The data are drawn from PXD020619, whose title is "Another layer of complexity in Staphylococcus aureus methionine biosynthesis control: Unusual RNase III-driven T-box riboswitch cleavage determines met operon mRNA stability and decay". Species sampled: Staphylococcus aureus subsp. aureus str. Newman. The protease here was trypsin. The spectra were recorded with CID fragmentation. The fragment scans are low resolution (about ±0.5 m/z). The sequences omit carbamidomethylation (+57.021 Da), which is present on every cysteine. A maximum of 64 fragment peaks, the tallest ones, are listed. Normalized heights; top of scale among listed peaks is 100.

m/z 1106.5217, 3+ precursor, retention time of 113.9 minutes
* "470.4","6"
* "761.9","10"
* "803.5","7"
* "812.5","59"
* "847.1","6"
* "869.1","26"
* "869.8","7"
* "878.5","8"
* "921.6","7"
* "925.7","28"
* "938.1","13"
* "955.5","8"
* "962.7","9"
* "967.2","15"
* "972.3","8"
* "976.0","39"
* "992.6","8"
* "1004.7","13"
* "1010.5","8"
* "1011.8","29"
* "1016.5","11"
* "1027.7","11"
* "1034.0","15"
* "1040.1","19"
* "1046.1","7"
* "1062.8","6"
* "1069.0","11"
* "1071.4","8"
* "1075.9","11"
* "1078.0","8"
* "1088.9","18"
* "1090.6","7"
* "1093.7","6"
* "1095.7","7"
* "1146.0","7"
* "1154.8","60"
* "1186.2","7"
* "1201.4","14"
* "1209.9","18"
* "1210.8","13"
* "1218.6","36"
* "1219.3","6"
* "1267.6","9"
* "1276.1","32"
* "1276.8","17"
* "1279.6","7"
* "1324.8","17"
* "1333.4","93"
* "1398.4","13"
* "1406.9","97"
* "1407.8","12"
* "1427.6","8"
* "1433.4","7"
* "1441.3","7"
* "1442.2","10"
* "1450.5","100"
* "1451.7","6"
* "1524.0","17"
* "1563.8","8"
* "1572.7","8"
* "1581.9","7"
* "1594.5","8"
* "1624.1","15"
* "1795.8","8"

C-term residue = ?
The residue is arginine (R).

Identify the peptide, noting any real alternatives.
LSAFSFNDQTGQATLITNEDENFVKDEQR (secure)

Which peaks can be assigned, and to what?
{"761.9": "y12++", "812.5": "y13++", "869.1": "y14++", "921.6": "y7+", "925.7": "y15++", "938.1": "y24+++", "955.5": "b18++", "967.2": "y25+++ or y16-H2O++", "976.0": "y16++", "992.6": "b9-H2O+", "1010.5": "b9+", "1011.8": "y17++", "1016.5": "y26+++", "1040.1": "y27+++", "1075.9": "y18++", "1154.8": "y20++", "1218.6": "y21++", "1276.1": "y22++", "1333.4": "y23++", "1406.9": "y24++", "1441.3": "y25-H2O++", "1450.5": "y25++", "1524.0": "y26++", "1581.9": "b15+", "1795.8": "b17+"}